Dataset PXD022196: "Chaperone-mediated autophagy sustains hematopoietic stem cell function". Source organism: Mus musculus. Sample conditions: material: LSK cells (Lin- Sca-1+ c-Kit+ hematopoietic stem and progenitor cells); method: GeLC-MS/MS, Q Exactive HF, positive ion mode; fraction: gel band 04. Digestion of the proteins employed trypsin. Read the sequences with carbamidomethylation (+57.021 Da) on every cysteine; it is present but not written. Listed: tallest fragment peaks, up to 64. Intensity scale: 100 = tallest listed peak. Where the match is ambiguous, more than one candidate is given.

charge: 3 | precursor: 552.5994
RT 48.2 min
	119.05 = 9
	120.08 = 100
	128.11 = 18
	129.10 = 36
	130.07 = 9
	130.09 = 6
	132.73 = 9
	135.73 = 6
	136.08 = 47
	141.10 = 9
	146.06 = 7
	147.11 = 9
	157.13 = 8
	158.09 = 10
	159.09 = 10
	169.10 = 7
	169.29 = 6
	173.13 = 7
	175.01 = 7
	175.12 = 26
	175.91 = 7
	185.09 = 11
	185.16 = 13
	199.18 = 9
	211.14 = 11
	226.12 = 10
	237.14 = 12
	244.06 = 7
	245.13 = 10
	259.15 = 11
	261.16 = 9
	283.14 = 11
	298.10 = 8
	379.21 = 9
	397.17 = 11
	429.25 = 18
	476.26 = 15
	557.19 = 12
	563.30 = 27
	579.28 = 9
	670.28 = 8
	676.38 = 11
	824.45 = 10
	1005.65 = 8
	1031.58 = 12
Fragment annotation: {"120.08": "immonium F", "136.08": "immonium Y", "563.30": "y5", "175.12": "y1", "476.26": "y4", "557.19": "b4", "237.14": "b2", "676.38": "y6", "185.09": "int(SP)", "397.17": "b3", "245.13": "int(PF)", "158.09": "y1-NH3", "379.21": "y3", "670.28": "b5", "298.10": "int(HC)"}
Peptide: VHCCLYFISPFGR
Probability correct: 99%
Lower-ranked matches: none
Error: +0.9 ppm | Intensity explained: 50% | Cleavages seen: 9 of 12 | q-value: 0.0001 | Protein match: Septin-1 (Septin1, P42209) | Protein's organism: Mus musculus | Residues the ladder does not order: V1-H2, Y6-F7, F11-G12